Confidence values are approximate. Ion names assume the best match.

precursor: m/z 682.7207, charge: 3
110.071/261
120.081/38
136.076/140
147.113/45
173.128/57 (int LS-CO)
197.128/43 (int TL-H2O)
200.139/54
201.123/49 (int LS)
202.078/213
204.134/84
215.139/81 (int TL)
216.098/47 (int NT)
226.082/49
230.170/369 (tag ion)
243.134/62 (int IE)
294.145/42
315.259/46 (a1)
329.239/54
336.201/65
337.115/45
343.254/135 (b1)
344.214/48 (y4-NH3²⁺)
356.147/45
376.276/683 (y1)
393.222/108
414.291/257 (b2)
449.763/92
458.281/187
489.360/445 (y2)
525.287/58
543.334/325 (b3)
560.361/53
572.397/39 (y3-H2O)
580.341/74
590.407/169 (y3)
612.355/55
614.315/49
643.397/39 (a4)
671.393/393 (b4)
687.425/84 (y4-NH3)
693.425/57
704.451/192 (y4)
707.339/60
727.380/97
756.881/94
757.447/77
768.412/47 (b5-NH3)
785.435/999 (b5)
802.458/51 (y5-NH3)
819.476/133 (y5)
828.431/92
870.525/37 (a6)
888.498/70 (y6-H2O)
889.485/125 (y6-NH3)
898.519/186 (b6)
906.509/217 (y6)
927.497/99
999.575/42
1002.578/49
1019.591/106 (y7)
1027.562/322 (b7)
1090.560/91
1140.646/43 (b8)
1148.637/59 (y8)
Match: [TMT6plex]-IAEQNIELSDNTLK[TMT6plex] (confidence 0.99)
Modified residues: a TMT 6/10/11-plex tag on the N-terminus and a TMT 6/10/11-plex tag on K14 | Elemental formula: C83[13C]8H154N20[15N]2O30 | Backbone bonds with an ion: 13 of 13 | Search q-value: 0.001

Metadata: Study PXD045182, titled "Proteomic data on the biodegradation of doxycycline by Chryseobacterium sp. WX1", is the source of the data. Source organism: Chryseobacterium sp. P567. Sample details: strain: WX1; material: cells; time: 24 h; medium: doxycycline degradation medium. The proteins were cleaved with trypsin. The mass spectrometer used was Orbitrap Exploris 480, with HCD as the fragmentation method.